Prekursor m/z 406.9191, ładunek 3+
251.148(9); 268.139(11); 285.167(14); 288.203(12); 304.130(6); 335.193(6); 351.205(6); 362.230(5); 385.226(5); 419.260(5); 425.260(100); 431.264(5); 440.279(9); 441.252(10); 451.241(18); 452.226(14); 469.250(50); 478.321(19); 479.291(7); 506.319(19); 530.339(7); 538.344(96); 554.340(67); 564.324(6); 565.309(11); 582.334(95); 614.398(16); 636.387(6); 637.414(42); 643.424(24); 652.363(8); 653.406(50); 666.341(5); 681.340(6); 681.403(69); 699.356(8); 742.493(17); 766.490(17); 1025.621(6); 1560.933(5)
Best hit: QRPSLVIHLR 0.99
Chemical formula: C54H95N19O13; Mass error: -0.2 ppm; Share of listed intensity explained: 76%; Order not shown by the fragments: Q1-R2, P3-S4, L9-R10
Interpreted peaks:
251.148(9) [internal IH]; 268.139(11) [b2-17]; 285.167(14) [b2]; 288.203(12) [y2]; 304.130(6) [none]; 335.193(6) [none]; 351.205(6) [none]; 362.230(5) [none]; 385.226(5) [none]; 419.260(5) [none]; 425.260(100) [y3]; 431.264(5) [none]; 440.279(9) [none]; 441.252(10) [a4]; 451.241(18) [b4-18]; 452.226(14) [b4-17]; 469.250(50) [b4]; 478.321(19) [none]; 479.291(7) [none]; 506.319(19) [none]; 530.339(7) [none]; 538.344(96) [y4]; 554.340(67) [a5]; 564.324(6) [b5-18]; 565.309(11) [b5-17]; 582.334(95) [b5]; 614.398(16) [none]; 636.387(6) [none]; 637.414(42) [y5]; 643.424(24) [none]; 652.363(8) [none]; 653.406(50) [a6]; 666.341(5) [none]; 681.340(6) [none]; 681.403(69) [b6]; 699.356(8) [none]; 742.493(17) [none]; 766.490(17) [none]; 1025.621(6) [none]; 1560.933(5) [none]

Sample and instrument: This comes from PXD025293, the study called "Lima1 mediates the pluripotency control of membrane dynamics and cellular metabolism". The biological source of the sample is Mus musculus. The proteins had been digested by trypsin. Data acquired on timsTOF Pro. Note that fragments of known charge are reported as if singly charged.